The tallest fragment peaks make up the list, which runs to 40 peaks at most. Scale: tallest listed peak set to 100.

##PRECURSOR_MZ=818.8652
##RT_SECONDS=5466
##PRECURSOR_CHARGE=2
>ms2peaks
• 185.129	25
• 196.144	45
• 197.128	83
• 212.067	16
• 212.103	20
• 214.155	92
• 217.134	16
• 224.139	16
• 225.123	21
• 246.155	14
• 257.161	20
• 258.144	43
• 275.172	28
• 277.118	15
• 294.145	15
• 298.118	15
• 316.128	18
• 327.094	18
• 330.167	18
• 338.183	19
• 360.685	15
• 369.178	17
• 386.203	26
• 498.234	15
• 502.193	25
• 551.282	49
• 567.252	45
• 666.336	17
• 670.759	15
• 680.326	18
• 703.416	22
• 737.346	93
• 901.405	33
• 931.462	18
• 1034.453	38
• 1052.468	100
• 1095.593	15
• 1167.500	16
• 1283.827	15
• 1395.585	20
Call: QINNDPW(diox)GEFEQK (probable)
Elemental formula: C71H101N19O26; Calculated monoisotopic mass: 1635.7165 Da; Explained intensity: 61%; From protein: 30S ribosomal protein S1 (rpsA, Q8KFN4); Protein positions: 426-438; Organism: Chlorobaculum tepidum; Precursor neutral mass: 1635.716 Da; Residues whose order the peaks leave open: Q1-I2, P6-W7, F10-E11, Q12-K13
Marked peaks: a2 (214.155); b2-H2O (224.139); b2-NH3 (225.123); y2-H2O (257.161); y2-NH3 (258.144); y2 (275.172); int. EF (277.118); int. PW(diox) (316.128); b3-H2O (338.183); y6^2+ (369.178); y3-H2O (386.203); int. PW(diox)GE (502.193); y4 (551.282); b5-H2O (567.252); y5 (680.326); y6 (737.346); y8-H2O (1034.453); y8 (1052.468); y9 (1167.500); y11 (1395.585)

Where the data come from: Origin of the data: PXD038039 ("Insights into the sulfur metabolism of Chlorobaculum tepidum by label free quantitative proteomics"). The biological source of the sample is Chlorobaculum tepidum TLS. Sample conditions: material: whole cell lysate; time: 20 hours post incubation. Peptides were produced with trypsin as the protease. The peptide ions were fragmented by HCD.